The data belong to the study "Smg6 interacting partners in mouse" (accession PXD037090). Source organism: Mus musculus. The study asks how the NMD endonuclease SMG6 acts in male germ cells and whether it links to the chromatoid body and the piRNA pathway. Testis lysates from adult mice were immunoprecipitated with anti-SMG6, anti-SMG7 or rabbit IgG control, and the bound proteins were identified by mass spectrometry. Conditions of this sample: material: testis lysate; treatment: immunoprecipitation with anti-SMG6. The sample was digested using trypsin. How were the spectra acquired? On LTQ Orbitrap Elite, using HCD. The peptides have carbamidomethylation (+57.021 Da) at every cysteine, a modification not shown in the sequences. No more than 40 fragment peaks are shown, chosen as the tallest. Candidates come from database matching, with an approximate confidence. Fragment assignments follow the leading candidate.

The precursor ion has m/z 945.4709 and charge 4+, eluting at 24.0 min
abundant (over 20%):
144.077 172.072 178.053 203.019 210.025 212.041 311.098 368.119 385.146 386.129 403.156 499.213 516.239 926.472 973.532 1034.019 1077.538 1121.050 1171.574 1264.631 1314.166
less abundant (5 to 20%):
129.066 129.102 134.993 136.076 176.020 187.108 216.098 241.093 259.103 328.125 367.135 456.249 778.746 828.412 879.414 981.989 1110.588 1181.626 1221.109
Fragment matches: {"y9": 973.532, "y10": 1110.588, "y11": 1181.626, "y15++": 828.412, "y17++": 926.472, "y19++": 1034.019, "y20++": 1077.538, "y21++": 1121.050, "y22++": 1171.574, "y23++": 1221.109, "y24++": 1264.631, "y25++": 1314.166, "b1": 172.072, "b2": 259.103, "b4": 403.156, "b5": 516.239, "b8": 879.414, "y1-H2O": 129.102, "y18-NH3++": 981.989, "b2-H2O": 241.093, "b3-H2O": 328.125, "b4-H2O": 385.146, "b4-NH3": 386.129, "b5-NH3": 499.213, "a1": 144.077, "int. SV": 187.108, "int. SQ": 216.098, "Y immonium": 136.076}
Best match: [Carbamyl]-QSSGLYSLSSVVSVTSSSQPVTCNVAHPATNTKVDK
Certainty: 0.40